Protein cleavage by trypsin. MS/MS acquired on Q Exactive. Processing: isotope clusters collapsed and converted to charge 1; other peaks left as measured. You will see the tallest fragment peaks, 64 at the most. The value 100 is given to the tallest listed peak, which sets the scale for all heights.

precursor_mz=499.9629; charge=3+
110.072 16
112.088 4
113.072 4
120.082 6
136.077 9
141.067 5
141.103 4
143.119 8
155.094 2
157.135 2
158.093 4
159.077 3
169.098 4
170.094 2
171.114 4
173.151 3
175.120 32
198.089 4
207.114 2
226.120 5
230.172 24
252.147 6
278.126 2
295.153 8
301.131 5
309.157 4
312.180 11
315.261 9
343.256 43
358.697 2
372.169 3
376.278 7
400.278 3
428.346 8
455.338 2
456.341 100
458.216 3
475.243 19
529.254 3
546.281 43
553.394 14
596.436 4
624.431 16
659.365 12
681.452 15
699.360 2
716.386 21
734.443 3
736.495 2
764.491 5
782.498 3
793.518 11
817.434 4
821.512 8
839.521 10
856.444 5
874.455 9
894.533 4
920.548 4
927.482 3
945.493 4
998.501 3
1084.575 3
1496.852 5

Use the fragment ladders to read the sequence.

Precursor m/z 499.9629 at 3+ works out to 1496.867 Da neutral mass.

The y ions, taken from the C-terminus, build up from water plus a proton (19.018):
y1 175.120: +156.102 = R
y2 312.180: +137.060 = H
y3 475.243: +163.063 = Y
y4 546.281: +71.038 = A
y5 659.365: +113.084 = L/I
y6 716.386: +57.021 = G
y7 817.434: +101.048 = T
y8 874.455: +57.021 = G
y9 945.493: +71.038 = A
Last y ion to whole peptide (MH+): 552.38 = a stretch that the mass alone does not identify

From a start of one proton (1.007), the b ions read from the N-terminal end:
b1 343.256: +342.249 = L/I with the terminal +229.16
b2 456.341: +113.085 = L/I
b3 553.394: +97.053 = P
b4 624.431: +71.037 = A
b5 681.452: +57.021 = G
b6 782.498: +101.046 = T
b7 839.521: +57.023 = G

It matches [TMT6plex]-LIPAGTGLAYHR, which is 1496.867 Da by calculation. Telling L from I takes more than these masses.

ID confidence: high, 99%
Annotation:
175.120,y1
312.180,y2
475.243,y3
546.281,y4
659.365,y5
716.386,y6
358.697,y6++
817.434,y7
874.455,y8
945.493,y9
343.256,b1
456.341,b2
553.394,b3
624.431,b4
681.452,b5
782.498,b6
839.521,b7
158.093,y1-NH3
295.153,y2-NH3
458.216,y3-NH3
529.254,y4-NH3
699.360,y6-NH3
856.444,y8-H2O
927.482,y9-H2O
764.491,b6-H2O
821.512,b7-H2O
315.261,a1
428.346,a2
596.436,a4
141.067,int GT-H2O
141.103,int PA-CO
143.119,int GL-CO
159.077,int GT
169.098,int PA
171.114,int GL
226.120,int PAG
301.131,int YH
372.169,int AYH
110.072,immonium H
112.088,immonium R-NH3
136.077,immonium Y
230.172,whole tag